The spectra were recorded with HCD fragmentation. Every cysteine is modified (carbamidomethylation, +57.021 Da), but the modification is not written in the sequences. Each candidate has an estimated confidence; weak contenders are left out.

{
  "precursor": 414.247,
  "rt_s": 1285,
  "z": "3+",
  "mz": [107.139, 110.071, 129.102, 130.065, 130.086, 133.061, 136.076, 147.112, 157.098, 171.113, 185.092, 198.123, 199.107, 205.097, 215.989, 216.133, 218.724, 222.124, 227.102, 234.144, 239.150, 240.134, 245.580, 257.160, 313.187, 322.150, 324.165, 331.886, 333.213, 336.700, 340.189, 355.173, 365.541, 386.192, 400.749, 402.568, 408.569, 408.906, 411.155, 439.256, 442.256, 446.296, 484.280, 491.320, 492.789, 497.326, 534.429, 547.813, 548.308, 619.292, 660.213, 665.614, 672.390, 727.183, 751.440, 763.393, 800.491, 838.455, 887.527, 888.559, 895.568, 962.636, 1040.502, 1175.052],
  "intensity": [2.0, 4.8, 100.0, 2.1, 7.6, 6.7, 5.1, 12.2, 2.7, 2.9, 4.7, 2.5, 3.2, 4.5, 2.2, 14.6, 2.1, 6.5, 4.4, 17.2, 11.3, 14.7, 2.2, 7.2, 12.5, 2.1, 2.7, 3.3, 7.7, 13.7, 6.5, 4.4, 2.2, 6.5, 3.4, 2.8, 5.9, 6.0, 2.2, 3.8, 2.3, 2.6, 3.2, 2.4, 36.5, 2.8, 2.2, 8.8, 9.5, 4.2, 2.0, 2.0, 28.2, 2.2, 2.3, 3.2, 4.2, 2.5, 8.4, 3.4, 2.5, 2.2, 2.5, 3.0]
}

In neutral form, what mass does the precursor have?
1239.719 Da, from (m/z − 1.00728) × 3.

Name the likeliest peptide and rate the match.
KQPSKPEIVSK - 99%

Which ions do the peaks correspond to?
129.102 [y1-H2O], 130.086 [y1-NH3], 147.112 [y1], 157.098 [int(PS-CO)], 185.092 [int(PS)], 199.107 [int(PE-CO)], 216.133 [y2-H2O], 227.102 [int(PE)], 234.144 [y2], 239.150 [b2-H2O], 240.134 [b2-NH3], 257.160 [b2], 313.187 [int(PSK)], 333.213 [y3], 336.700 [y6 2+], 400.749 [y7 2+], 408.569 [precursor-NH3 3+], 408.906 [precursor-NH3 3+ 13C], 439.256 [int(PEIV)], 446.296 [y4], 484.280 [y9-NH3 2+], 492.789 [y9 2+], 547.813 [b10 2+], 548.308 [y10-NH3 2+], 672.390 [y6], 800.491 [y7]

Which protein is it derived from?
CD166 antigen (ALCAM, Q13740), residues 132 to 142.

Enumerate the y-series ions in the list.
y1, y2, y3, y4, y6, y7 and y9.